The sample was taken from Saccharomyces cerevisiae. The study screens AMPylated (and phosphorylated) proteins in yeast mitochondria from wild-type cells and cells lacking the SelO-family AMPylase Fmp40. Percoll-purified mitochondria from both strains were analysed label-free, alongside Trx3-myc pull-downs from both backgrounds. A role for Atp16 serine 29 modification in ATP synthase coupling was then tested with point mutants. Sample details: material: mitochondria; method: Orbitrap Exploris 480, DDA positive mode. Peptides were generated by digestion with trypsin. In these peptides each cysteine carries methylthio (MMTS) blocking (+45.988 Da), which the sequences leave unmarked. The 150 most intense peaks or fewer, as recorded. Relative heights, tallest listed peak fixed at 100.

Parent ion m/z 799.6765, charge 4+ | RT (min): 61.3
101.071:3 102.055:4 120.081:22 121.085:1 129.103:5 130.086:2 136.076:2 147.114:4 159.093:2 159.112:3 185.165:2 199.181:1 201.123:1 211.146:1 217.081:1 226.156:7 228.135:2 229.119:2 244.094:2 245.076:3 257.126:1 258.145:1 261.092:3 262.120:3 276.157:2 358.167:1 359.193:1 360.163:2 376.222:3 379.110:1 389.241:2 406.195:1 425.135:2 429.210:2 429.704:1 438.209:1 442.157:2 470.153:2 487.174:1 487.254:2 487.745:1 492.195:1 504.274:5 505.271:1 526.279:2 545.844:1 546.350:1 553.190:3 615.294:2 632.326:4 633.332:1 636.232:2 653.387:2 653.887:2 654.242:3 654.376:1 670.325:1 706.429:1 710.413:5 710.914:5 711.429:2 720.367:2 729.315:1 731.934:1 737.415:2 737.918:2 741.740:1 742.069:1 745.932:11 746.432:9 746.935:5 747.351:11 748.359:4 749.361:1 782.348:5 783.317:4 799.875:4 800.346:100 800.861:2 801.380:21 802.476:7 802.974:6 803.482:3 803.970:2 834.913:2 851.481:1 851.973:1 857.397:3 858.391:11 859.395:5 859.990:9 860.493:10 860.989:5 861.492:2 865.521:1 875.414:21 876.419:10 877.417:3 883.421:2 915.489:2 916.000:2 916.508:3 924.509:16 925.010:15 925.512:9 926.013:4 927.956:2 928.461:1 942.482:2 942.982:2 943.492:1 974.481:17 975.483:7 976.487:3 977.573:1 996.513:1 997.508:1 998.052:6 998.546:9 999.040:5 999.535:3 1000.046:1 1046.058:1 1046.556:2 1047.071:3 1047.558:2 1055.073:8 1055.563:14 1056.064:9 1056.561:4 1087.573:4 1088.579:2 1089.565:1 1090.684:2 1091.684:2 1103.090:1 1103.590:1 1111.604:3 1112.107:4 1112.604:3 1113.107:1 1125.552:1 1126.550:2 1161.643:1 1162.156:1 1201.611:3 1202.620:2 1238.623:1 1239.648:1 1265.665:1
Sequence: KPHYKPLLLSQNALDEFNLVQDQDLEK [99%]
Monoisotopic mass: 3194.6612 Da | Error: +4.9 ppm | Bond coverage: 21 of 26 | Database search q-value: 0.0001 | Protein match: Protein adenylyltransferase SelO, mitochondrial (FMP40, Q08968) | Residues: 73-99 | Organism: Saccharomyces cerevisiae
Peak annotations:
* 101.071 = Q immonium
* 102.055 = E immonium
* 120.081 = F immonium
* 121.085 = F immonium 13C
* 129.103 = y1-H2O
* 130.086 = y1-NH3
* 136.076 = Y immonium
* 147.114 = y1
* 201.123 = int(LS)
* 211.146 = int(PL)
* 226.156 = b2
* 228.135 = int(NL)
* 229.119 = int(LD)
* 244.094 = int(QD)
* 245.076 = int(DE)
* 258.145 = y2-H2O
* 262.120 = int(FN)
* 276.157 = y2
* 376.222 = b6++
* 389.241 = y3
* 429.210 = y7-H2O++
* 438.209 = y7++
* 487.745 = y8++
* 504.274 = y4
* 526.279 = b4
* 545.844 = b9++
* 546.350 = b9++ 13C
* 632.326 = y5
* 633.332 = y5 13C
* 653.387 = b11++
* 653.887 = b11++ 13C
* 654.376 = b5
* 710.413 = b12++
* 710.914 = b12++ 13C
* 737.415 = b13-NH3++
* 737.918 = b13-NH3++ 13C
* 745.932 = b13++
* 746.432 = b13++ 13C
* 746.935 = b13++ 13C2
* 747.351 = y6
* 748.359 = y6 13C
* 749.361 = y6 13C2
* 802.476 = b14++
* 802.974 = b14++ 13C
* 803.482 = b14++ 13C2
* 851.481 = b15-NH3++
* 857.397 = y7-H2O
* 858.391 = y7-NH3
* 859.395 = y7-NH3 13C
* 859.990 = b15++
* 860.493 = b15++ 13C
* 860.989 = b15++ 13C2
* 861.492 = b15++ 13C3
* 875.414 = y7
* 876.419 = y7 13C
* 877.417 = y7 13C2
* 924.509 = b16++
* 925.010 = b16++ 13C
* 925.512 = b16++ 13C2
* 926.013 = b16++ 13C3
* 974.481 = y8
* 975.483 = y8 13C
* 976.487 = y8 13C2
* 998.052 = b17++
* 998.546 = b17++ 13C
* 999.040 = b17++ 13C2
* 999.535 = b17++ 13C3
* 1046.058 = b18-H2O++
* 1046.556 = b18-NH3++
* 1055.073 = b18++
* 1087.573 = y9
* 1088.579 = y9 13C
* 1090.684 = b9
* 1091.684 = b9 13C
* 1103.090 = b19-NH3++
* 1103.590 = b19-NH3++ 13C
* 1111.604 = b19++
* 1112.107 = b19++ 13C
* 1112.604 = b19++ 13C2
* 1113.107 = b19++ 13C3
* 1201.611 = y10
* 1202.620 = y10 13C